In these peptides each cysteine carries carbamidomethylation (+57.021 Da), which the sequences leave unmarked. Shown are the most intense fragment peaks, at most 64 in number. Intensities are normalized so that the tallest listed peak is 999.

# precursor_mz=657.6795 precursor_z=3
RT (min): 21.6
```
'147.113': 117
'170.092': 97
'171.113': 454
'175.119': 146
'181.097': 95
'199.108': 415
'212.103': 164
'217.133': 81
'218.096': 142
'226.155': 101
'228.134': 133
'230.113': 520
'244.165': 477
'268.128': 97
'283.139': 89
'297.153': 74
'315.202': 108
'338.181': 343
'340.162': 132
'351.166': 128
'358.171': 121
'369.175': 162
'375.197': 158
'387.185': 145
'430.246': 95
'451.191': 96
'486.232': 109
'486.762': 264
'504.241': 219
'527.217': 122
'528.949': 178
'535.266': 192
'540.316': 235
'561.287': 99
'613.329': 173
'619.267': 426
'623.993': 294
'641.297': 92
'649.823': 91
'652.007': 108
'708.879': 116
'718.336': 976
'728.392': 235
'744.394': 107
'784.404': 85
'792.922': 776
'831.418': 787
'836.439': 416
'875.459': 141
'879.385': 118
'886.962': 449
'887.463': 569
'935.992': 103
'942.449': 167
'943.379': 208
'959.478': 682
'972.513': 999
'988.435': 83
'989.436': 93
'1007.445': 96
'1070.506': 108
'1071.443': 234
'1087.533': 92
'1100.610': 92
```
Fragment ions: 147.113 (y1+), 171.113 (a2+), 181.097 (b2-H2O+), 199.108 (b2+), 226.155 (y2-H2O+), 244.165 (y2+), 283.139 (PAN internal), 297.153 (PQA internal), 315.202 (y3+), 369.175 (b4-H2O+), 387.185 (b4+), 486.762 (y9++), 540.316 (y5+), 613.329 (PANTTK internal), 623.993 (y18+++), 652.007 (p-NH3+++), 708.879 (y13++), 728.392 (y7+), 744.394 (y14++), 784.404 (y15-NH3++), 792.922 (y15++), 836.439 (y16++), 875.459 (y8+), 886.962 (y17++), 887.463 (y17++ iso1), 972.513 (y9+), 1100.610 (y10+)
Likeliest peptide: TPTSPANTTKPFSTPQAPK
ID confidence: firm
Lower-ranked matches: none
Modified residues: none
Matched intensity: 49%
Backbone bonds with an ion: 14 of 18
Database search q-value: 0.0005
Residues whose order the peaks leave open: N7-T9, S13-T14, P15-Q16

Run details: Salivary glands of four mature females per species dissected, sonicated in extraction buffer, centrifuged; reduced, alkylated, 2D Clean-Up Kit, in-solution trypsin digestion; nanoLC-ESI Q Exactive Plus, positive mode. Sample conditions: material: salivary glands (mature females); extract: soluble protein, trypsin digest. The proteins were cleaved with trypsin. Acquisition was done on Q Exactive Plus.